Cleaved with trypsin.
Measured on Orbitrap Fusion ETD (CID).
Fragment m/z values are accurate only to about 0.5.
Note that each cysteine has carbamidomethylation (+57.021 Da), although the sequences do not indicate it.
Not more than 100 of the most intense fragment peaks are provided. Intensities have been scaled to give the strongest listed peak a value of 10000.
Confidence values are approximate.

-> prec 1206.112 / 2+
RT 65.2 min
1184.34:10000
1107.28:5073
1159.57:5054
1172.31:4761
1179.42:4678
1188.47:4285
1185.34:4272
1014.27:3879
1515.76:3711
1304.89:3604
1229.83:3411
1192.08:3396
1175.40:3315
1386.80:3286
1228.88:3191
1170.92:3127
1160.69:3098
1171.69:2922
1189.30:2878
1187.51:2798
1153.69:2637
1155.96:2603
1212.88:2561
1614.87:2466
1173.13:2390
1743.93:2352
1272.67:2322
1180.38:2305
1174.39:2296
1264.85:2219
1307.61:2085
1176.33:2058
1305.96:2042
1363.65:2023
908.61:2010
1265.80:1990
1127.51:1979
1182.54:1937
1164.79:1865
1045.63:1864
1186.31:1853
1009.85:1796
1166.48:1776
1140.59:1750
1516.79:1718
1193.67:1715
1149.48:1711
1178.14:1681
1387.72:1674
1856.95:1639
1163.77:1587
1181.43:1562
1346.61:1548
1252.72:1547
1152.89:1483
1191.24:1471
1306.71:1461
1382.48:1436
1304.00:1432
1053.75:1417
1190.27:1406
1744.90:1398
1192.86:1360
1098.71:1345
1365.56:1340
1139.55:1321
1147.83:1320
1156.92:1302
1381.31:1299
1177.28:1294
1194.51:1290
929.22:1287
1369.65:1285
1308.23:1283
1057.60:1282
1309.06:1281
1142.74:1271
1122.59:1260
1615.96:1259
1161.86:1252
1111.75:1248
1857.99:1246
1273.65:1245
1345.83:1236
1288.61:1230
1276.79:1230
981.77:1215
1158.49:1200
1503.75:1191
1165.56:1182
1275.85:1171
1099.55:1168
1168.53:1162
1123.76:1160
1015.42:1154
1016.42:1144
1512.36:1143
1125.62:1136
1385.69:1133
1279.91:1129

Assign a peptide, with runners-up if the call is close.
TPWGIIEVENLNHCEFALLR, 99%

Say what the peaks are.
y7 = 908.61 | y15++ = 929.22 | y17++ = 1014.27 | y8 = 1045.63 | y18++ = 1107.28 | b10-NH3 = 1122.59 | b10 = 1139.55 | y9 = 1159.57 | y9 isotope = 1160.69 | b11 = 1252.72 | y10 = 1272.67 | y10 isotope = 1273.65 | y11 = 1386.80 | y11 isotope = 1387.72 | b13 = 1503.75 | y12 = 1515.76 | y12 isotope = 1516.79 | y13 = 1614.87 | y13 isotope = 1615.96 | y14 = 1743.93 | y14 isotope = 1744.90 | y15 = 1856.95 | y15 isotope = 1857.99

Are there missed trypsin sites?
Missed sites: 0.

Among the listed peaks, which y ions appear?
y7, y8, y9, y10, y11, y12, y13, y14, y15, y17 and y18.

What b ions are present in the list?
b10, b11 and b13.